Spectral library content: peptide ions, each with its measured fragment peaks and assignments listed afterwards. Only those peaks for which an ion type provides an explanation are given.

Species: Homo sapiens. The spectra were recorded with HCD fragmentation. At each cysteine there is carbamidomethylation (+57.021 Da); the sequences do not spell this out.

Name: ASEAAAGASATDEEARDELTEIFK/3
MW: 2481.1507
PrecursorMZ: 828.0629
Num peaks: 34
120.081 4 immonium F
129.103 6 y1-H2O
131.082 4 a2
141.066 11 b2-H2O
143.082 4 int. AA
147.113 5 y1
159.077 16 b2
199.072 5 int. SE-H2O
201.088 15 int. EA
217.083 4 int. SE
270.110 29 b3-H2O
288.120 31 b3
294.183 31 y2
341.146 19 b4-H2O
359.157 26 b4
402.199 4 a5
407.267 13 y3
412.183 32 b5-H2O
430.197 15 b5
483.221 11 b6-H2O
501.234 4 b6
637.361 5 y5
740.367 8 y12^2+
848.415 12 y14^2+
883.934 19 y15^2+
927.443 42 y16^2+
962.960 24 y17^2+
982.969 5 y18-NH3^2+
991.480 100 y18^2+
1017.987 5 y19-H2O^2+
1026.997 75 y19^2+
1062.514 49 y20^2+
1098.036 25 y21^2+
1154.029 4 y22-NH3^2+
Confidence: 99%

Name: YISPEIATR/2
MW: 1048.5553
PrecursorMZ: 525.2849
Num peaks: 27
136.076 56 immonium Y
157.097 5 int. SP-CO
175.119 7 y1
185.092 5 int. SP
199.108 1 int. PE-CO
201.123 4 int. IS
227.103 6 int. PE
249.160 100 a2
276.166 3 y2
277.155 19 b2
296.124 4 int. SPE-H2O
314.135 7 int. SPE
330.178 1 y3-NH3
340.188 1 int. PEI
343.695 20 y6^2+
347.204 11 y3
364.185 4 b3
378.205 3 y7-H2O^2+
387.210 4 y7^2+
427.220 2 int. ISPE
460.287 25 y4
571.322 4 y5-H2O
589.328 15 y5
686.383 41 y6
755.404 4 y7-H2O
756.392 3 b7-H2O
773.415 94 y7
Confidence: 99%